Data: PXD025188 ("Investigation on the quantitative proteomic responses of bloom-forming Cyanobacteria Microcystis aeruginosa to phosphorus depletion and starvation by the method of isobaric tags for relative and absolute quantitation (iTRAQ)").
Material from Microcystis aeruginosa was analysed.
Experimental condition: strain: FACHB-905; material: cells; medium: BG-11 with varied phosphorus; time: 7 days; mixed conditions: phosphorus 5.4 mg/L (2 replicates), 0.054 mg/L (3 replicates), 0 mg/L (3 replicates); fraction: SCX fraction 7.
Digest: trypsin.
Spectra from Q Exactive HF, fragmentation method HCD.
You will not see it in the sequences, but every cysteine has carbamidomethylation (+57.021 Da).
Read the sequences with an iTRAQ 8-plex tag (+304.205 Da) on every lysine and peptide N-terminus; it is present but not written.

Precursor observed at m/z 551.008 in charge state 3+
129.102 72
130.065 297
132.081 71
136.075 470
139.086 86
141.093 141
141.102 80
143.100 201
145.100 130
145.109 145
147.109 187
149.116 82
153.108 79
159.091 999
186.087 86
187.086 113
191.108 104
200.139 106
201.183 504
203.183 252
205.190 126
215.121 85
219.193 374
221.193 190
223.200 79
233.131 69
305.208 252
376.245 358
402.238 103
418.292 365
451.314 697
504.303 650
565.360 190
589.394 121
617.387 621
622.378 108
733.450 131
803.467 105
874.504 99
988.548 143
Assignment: AQLWANIVK - 0.99
PTMs: only the fixed ones; Elemental formula: C63[13C]14H127N19[15N]2O18; Calculated monoisotopic mass: 1650.0078 Da; Bond coverage: 7 of 8; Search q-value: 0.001; Taxon: Microcystis aeruginosa; Neutral mass: 1650.002 Da; Residues the ladder does not order: I7-V8
Explained peaks:
159.091 → immonium W
451.314 → y1
504.303 → b2
617.387 → b3
376.245 → b1
305.208 → whole tag
988.548 → b6
589.394 → a3
803.467 → b4
874.504 → b5
186.087 → AN internal